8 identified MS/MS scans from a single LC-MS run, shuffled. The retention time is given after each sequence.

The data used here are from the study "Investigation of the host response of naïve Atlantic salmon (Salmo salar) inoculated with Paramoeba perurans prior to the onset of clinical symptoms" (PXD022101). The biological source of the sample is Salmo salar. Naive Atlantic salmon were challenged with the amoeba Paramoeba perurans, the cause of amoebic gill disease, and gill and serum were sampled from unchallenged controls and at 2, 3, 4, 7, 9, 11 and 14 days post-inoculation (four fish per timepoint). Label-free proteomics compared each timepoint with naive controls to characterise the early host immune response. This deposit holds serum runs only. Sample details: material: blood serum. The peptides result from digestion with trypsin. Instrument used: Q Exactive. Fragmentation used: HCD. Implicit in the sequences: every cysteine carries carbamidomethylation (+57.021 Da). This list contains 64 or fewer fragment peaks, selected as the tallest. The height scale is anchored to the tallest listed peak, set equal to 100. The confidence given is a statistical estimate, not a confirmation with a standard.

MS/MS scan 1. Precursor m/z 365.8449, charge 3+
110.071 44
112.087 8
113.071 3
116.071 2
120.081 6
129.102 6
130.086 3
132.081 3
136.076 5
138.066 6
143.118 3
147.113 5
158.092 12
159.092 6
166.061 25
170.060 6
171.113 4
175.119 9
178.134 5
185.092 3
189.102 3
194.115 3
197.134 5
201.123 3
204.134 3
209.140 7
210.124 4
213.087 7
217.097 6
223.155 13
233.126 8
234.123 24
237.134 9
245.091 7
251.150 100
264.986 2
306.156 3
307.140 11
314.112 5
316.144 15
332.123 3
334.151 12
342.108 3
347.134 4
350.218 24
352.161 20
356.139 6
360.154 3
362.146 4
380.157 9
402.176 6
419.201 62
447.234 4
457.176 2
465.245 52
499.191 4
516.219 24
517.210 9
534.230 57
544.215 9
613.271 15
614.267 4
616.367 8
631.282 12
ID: HDVLGHMMR (prob. 0.85)
Assigned peaks: 175.119 is y1, 306.156 is y2, 631.282 is y5, 316.144 is y5^2, 352.161 is b3, 465.245 is b4, 233.126 is b4^2, 158.092 is y1-NH3, 334.151 is b3-H2O, 447.234 is b4-H2O, 110.071 is immonium H, 112.087 is immonium R-NH3
Eluted at 27.1 min

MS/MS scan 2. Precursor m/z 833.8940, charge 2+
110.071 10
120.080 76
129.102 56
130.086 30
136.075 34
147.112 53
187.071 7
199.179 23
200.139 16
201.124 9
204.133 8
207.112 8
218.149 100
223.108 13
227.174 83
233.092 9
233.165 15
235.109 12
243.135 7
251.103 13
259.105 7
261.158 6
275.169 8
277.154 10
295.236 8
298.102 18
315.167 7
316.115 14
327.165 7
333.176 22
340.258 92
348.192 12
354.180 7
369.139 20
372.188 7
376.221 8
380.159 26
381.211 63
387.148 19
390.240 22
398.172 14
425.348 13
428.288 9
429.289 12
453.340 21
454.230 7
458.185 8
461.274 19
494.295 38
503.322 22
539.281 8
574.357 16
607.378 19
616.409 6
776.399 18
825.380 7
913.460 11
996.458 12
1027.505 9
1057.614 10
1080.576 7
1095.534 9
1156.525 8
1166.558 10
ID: YSFIENHGCLIDAK (prob. 0.99)
Assigned peaks: 147.112 is y1, 218.149 is y2, 333.176 is y3, 776.399 is y7, 913.460 is y8, 1027.505 is y9, 1156.525 is y10, 251.103 is b2, 398.172 is b3, 129.102 is y1-H2O, 130.086 is y1-NH3, 200.139 is y2-H2O, 201.124 is y2-NH3, 315.167 is y3-H2O, 233.092 is b2-H2O, 380.159 is b3-H2O, 223.108 is a2, 825.380 is precursor-NH3^2, 348.192 is int(SFI), 110.071 is immonium H, 120.080 is immonium F, 136.075 is immonium Y
Eluted at 32.2 min

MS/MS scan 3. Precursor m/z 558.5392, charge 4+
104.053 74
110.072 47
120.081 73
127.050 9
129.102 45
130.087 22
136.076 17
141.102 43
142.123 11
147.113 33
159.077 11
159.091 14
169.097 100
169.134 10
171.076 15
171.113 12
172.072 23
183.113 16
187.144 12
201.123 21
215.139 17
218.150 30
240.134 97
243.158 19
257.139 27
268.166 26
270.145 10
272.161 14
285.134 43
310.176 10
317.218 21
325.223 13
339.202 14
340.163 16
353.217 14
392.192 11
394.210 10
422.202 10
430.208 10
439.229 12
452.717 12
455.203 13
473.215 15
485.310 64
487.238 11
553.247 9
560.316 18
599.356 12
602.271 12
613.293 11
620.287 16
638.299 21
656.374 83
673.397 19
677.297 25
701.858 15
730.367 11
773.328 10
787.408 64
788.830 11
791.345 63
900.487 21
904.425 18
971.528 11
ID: HFSTFGNLSTPAAIMGNPAVAK (prob. 0.99)
Assigned peaks: 147.113 is y1, 218.150 is y2, 317.218 is y3, 485.310 is y5, 243.158 is y5^2, 599.356 is y6, 656.374 is y7, 787.408 is y8, 394.210 is y8^2, 900.487 is y9, 971.528 is y10, 285.134 is b2, 473.215 is b4, 620.287 is b5, 677.297 is b6, 791.345 is b7, 904.425 is b8, 452.717 is b8^2, 129.102 is y1-H2O, 130.087 is y1-NH3, 201.123 is y2-NH3, 455.203 is b4-H2O, 602.271 is b5-H2O, 773.328 is b7-H2O, 487.238 is b9-H2O^2, 257.139 is a2, 141.102 is int(PA-CO), 169.097 is int(PA), 171.113 is int(AV), 172.072 is int(GN), 240.134 is int(PAA), 268.166 is int(PAV), 270.145 is int(TPA), 339.202 is int(PAVA), 340.163 is int(GNPA), 353.217 is int(PAAI), 104.053 is immonium M, 110.072 is immonium H, 120.081 is immonium F
Eluted at 41.1 min

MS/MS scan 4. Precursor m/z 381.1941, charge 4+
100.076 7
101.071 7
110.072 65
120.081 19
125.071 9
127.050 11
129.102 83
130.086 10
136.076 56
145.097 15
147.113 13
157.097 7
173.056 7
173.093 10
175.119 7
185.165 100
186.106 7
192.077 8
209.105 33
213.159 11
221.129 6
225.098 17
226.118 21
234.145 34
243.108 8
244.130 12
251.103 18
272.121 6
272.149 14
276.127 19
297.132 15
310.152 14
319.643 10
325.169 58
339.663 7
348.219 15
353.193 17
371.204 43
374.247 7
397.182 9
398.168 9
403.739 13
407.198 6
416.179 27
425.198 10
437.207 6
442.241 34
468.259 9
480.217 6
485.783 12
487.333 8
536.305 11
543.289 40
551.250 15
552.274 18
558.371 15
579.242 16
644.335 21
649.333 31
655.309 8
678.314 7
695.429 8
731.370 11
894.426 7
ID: IVGDKDYSTTAHSK (prob. 0.99)
Assigned peaks: 147.113 is y1, 234.145 is y2, 371.204 is y3, 186.106 is y3^2, 442.241 is y4, 543.289 is y5, 272.149 is y5^2, 644.335 is y6, 731.370 is y7, 894.426 is y8, 655.309 is y12^2, 437.207 is y12^3, 213.159 is b2, 129.102 is y1-H2O, 130.086 is y1-NH3, 353.193 is y3-H2O, 185.165 is a2, 145.097 is int(TA-CO), 157.097 is int(VG), 173.056 is int(GD), 173.093 is int(TA), 209.105 is int(AH), 225.098 is int(HS), 244.130 is int(DK), 251.103 is int(YS), 310.152 is int(TAH), 397.182 is int(TAHS), 416.179 is int(GDKD), 110.072 is immonium H, 136.076 is immonium Y
Eluted at 10.8 min

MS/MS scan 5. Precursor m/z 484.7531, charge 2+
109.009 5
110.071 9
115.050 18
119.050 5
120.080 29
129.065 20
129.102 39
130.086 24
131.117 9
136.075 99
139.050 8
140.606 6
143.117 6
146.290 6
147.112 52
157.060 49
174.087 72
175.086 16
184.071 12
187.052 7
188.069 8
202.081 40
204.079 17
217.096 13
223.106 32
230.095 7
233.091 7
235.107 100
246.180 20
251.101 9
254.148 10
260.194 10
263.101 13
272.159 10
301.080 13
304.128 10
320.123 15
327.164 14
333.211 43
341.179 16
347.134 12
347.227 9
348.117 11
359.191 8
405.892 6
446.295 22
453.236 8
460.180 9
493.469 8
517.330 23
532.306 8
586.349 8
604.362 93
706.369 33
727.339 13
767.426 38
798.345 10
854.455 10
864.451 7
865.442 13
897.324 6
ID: NSYSALSVK (prob. 0.90)
Assigned peaks: 147.112 is y1, 246.180 is y2, 333.211 is y3, 446.295 is y4, 517.330 is y5, 604.362 is y6, 767.426 is y7, 854.455 is y8, 202.081 is b2, 129.102 is y1-H2O, 130.086 is y1-NH3, 586.349 is y6-H2O, 184.071 is b2-H2O, 347.134 is b3-H2O, 348.117 is b3-NH3, 174.087 is a2, 223.106 is int(SY-CO), 233.091 is int(SY-H2O), 251.101 is int(SY), 254.148 is int(SAL-H2O), 272.159 is int(SAL), 359.191 is int(SALS), 136.075 is immonium Y
Eluted at 19.5 min

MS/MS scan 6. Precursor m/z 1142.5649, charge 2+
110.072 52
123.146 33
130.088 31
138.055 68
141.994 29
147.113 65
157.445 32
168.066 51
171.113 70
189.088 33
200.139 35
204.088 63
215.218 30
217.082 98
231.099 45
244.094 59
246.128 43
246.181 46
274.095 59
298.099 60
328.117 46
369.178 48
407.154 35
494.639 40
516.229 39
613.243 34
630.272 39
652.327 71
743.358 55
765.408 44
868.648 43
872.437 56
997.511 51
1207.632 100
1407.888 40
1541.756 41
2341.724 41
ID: AVDTENIYGNPITMIQYDVK (prob. 0.99)
Assigned peaks: 147.113 is y1, 246.181 is y2, 652.327 is y5, 765.408 is y6, 997.511 is y8, 1207.632 is y10, 1541.756 is y13, 171.113 is b2, 516.229 is b5, 630.272 is b6, 743.358 is b7, 130.088 is y1-NH3, 369.178 is b4-H2O, 613.243 is b6-NH3, 189.088 is int(DT-CO), 217.082 is int(DT), 231.099 is int(TE), 244.094 is int(EN), 407.154 is int(QYD)
Eluted at 48.5 min

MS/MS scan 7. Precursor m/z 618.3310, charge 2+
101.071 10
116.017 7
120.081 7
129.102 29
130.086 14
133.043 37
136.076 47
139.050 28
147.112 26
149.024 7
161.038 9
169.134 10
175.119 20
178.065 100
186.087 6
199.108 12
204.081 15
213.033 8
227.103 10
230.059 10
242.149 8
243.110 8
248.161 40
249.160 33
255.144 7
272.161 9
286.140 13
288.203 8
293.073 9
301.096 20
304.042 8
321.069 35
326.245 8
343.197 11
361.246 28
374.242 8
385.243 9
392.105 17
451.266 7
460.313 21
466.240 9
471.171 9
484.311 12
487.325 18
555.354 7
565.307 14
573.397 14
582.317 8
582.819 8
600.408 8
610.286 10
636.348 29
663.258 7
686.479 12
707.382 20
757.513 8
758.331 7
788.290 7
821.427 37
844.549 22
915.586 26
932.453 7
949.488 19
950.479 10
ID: CCASAIIVLTK (prob. 0.99)
Assigned peaks: 147.112 is y1, 248.161 is y2, 361.246 is y3, 460.313 is y4, 573.397 is y5, 686.479 is y6, 757.513 is y7, 844.549 is y8, 915.586 is y9, 321.069 is b2, 392.105 is b3, 663.258 is b6, 129.102 is y1-H2O, 130.086 is y1-NH3, 758.331 is b7-H2O, 133.043 is a1, 293.073 is a2, 272.161 is int(SAI), 326.245 is int(IIV), 343.197 is int(ASAI), 385.243 is int(SAII)
Eluted at 32.6 min

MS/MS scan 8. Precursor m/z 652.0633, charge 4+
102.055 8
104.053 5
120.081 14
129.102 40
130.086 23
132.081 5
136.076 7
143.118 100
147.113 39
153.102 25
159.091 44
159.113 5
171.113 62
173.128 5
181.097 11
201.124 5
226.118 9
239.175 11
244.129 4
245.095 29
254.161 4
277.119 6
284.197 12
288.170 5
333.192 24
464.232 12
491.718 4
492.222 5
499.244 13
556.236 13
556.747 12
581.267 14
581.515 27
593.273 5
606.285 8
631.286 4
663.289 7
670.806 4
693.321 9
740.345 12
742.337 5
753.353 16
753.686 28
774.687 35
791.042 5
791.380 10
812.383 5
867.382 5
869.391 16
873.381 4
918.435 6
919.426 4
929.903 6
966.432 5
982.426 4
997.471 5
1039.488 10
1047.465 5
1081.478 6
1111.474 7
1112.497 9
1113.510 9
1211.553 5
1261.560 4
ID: GLLPM(ox)PRPEEEEVDKEFEMWK (prob. 0.99)
Assigned peaks: 147.113 is y1, 333.192 is y2, 464.232 is y3, 593.273 is y4, 740.345 is y5, 869.391 is y6, 997.471 is y7, 499.244 is y7^2, 1112.497 is y8, 556.747 is y8^2, 1211.553 is y9, 606.285 is y9^2, 670.806 is y10^2, 1039.488 is y16^2, 693.321 is y16^3, 742.337 is y17^3, 774.687 is y18^3, 581.267 is y18^4, 812.383 is y19^3, 171.113 is b2, 284.197 is b3, 129.102 is y1-H2O, 130.086 is y1-NH3, 982.426 is y15-NH3^2, 153.102 is b2-H2O, 143.118 is a2, 244.129 is int(DK), 245.095 is int(PM(ox)), 254.161 is int(PR), 277.119 is int(EF), 102.055 is immonium E, 104.053 is immonium M, 120.081 is immonium F, 159.091 is immonium W, 581.515 is y18^4 iso1, 1113.510 is y8 iso1
Eluted at 43.4 min